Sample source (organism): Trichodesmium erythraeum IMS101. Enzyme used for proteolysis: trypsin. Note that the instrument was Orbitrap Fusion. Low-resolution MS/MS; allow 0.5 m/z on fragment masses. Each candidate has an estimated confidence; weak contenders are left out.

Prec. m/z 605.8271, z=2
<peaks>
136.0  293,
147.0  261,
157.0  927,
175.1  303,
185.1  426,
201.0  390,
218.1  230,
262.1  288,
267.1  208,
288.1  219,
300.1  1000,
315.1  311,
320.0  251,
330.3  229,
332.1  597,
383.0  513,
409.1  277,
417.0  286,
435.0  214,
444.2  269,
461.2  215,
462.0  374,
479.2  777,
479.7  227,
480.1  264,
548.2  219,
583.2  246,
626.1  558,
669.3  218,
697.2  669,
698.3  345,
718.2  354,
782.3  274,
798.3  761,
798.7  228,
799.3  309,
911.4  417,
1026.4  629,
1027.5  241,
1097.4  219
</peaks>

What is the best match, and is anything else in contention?
#1 IADLTAFFNAK, high

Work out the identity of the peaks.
{"y1": 147.0, "a2": 157.0, "b2": 185.1, "y2-NH3": 201.0, "y2": 218.1, "b3": 300.1, "y3": 332.1, "y4-H2O": 461.2, "y4": 479.2, "y5": 626.1, "y6": 697.2, "y6 M+1": 698.3, "y7": 798.3, "y8": 911.4, "y9": 1026.4, "y9 M+1": 1027.5, "y10": 1097.4}